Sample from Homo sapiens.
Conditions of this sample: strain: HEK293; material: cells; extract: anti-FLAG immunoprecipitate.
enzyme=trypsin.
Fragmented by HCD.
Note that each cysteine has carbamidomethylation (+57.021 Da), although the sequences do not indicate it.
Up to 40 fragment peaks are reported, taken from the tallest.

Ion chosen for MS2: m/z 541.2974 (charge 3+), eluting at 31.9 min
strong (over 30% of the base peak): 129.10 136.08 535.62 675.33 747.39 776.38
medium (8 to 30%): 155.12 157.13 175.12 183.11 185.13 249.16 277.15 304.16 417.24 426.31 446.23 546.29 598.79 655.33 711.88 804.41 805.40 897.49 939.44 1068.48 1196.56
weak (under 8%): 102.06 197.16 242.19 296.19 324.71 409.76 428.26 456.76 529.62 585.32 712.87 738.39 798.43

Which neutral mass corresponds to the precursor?
Applying (m/z − 1.00728) × 3 yields 1620.870 Da.

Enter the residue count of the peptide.
Residues: 13.

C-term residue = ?
R = arginine.

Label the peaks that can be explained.
175.12 [y1], 304.16 [y2], 417.24 [y3], 546.29 [y4], 675.33 [y5], 776.38 [y6], 939.44 [y7], 1068.48 [y8], 1196.56 [y9], 598.79 [y9(2+)], 655.33 [y10(2+)], 711.88 [y11(2+)], 747.39 [y12(2+)], 426.31 [b4], 738.39 [y12-18(2+)], 183.11 [b2-17], 296.19 [b3-17], 535.62 [prec-17(3+)], 157.13 [internal-AL-28], 185.13 [internal-AL], 242.19 [internal-IK], 102.06 [imm. E], 136.08 [imm. Y]

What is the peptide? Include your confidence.
KALIKEYTEEIER [near certain, 99%]